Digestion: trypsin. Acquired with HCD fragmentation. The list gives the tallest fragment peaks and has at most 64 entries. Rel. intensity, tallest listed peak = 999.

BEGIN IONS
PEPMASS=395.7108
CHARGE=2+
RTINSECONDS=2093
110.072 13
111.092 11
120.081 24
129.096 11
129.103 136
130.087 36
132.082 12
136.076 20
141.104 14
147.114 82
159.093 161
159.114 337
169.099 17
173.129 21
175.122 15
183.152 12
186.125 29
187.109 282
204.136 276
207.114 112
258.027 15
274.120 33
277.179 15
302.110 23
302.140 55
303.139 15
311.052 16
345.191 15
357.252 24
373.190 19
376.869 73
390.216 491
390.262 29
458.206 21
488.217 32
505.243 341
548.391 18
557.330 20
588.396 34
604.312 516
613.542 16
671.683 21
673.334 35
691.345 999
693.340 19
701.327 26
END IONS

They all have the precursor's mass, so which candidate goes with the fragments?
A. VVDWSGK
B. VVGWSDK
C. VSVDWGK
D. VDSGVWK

Answer: C (VSVDWGK). Count the b and y ions that match: 3 for A, 2 for B, 7 for C and 3 for D.

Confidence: almost certain
Fragment ions: 129.103 = y1-H2O; 130.087 = y1-NH3; 147.114 = y1; 159.093 = immonium W; 159.114 = a2; 169.099 = b2-H2O; 186.125 = y2-H2O; 187.109 = b2; 204.136 = y2; 373.190 = y3-NH3; 390.216 = y3; 458.206 = internal VDWG; 488.217 = y4-NH3; 505.243 = y4; 604.312 = y5; 673.334 = y6-H2O; 691.345 = y6